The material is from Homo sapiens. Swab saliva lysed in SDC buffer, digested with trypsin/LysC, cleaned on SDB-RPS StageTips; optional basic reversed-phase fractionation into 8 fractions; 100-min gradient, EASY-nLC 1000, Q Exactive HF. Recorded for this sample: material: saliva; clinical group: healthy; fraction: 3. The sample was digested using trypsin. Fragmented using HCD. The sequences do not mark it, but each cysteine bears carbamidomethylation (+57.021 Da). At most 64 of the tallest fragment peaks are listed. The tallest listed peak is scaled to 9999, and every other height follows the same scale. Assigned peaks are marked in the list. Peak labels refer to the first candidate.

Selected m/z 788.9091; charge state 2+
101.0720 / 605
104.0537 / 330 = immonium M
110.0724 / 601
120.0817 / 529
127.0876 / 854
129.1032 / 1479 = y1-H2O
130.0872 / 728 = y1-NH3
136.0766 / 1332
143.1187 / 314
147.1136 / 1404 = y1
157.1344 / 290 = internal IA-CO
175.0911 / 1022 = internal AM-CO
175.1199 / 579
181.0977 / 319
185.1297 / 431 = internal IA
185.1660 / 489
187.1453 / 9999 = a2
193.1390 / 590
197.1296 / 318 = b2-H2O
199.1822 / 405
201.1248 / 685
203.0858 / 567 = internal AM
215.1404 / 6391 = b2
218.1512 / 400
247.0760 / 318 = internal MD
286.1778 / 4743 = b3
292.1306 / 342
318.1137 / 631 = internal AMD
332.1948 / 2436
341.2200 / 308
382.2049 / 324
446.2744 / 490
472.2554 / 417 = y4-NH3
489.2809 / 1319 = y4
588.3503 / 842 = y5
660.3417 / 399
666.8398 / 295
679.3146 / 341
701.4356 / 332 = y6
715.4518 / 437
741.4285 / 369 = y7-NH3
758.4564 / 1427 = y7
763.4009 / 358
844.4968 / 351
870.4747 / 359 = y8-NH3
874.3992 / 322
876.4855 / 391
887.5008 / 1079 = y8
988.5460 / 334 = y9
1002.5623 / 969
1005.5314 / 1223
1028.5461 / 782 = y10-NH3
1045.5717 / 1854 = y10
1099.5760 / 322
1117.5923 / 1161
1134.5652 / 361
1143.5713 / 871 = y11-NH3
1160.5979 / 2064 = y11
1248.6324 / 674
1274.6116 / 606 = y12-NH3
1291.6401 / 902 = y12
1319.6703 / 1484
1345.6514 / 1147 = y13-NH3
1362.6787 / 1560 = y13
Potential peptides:
1. TIAMDGTEGLVRGQ(deam)K, probability 98%
Modifications: deamidation on Q14
Precursor mass error: +7.0 ppm
Matched intensity: 68%
Cleavages seen: 11 of 14
Protein: ATP synthase F(1) complex subunit beta, mitochondrial (ATP5F1B, P06576)
Location: 110-124
Organism: Homo sapiens
Residues whose order the peaks leave open: T1-I2, R12-Q14